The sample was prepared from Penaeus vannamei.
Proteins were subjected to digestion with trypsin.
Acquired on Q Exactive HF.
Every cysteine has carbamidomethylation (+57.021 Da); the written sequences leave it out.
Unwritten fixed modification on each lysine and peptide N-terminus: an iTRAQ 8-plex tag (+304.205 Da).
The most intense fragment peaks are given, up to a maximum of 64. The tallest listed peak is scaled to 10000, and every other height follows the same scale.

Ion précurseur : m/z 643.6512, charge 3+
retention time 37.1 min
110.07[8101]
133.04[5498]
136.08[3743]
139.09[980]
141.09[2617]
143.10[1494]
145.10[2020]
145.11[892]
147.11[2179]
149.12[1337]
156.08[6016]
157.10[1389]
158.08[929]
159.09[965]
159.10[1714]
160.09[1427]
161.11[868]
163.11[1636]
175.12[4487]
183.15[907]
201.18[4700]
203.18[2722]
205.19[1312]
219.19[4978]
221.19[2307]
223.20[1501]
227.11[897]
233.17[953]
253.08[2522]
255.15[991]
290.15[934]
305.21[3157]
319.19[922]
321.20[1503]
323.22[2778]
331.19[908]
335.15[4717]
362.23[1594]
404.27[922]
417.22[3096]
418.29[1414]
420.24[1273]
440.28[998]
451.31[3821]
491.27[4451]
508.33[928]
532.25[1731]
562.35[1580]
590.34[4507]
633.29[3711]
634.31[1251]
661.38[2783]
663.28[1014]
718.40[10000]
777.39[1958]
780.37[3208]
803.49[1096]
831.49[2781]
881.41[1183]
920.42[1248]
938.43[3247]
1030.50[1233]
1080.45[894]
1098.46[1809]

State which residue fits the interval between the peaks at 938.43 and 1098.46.
The residue mass of cysteine (C) with carbamidomethylation is 160.03, which matches the gap of 160.03.

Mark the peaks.
175.12 y1, 417.22 y3, 532.25 y4, 633.29 y5, 780.37 y6, 881.41 y7, 938.43 y8, 1098.46 y9, 362.23 b1, 491.27 b2, 590.34 b3, 661.38 b4, 718.40 b5, 831.49 b6, 920.42 y8-H2O, 1080.45 y9-H2O, 562.35 a3, 803.49 a6, 133.04 imm. C(cam)

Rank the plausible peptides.
GEVAGLCGTFTDNQR (prob. 99%)

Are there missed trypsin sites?
No missed cleavages.

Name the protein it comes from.
Hemocytin (C7M84_019117, A0A3R7QC43), residues 148 to 162.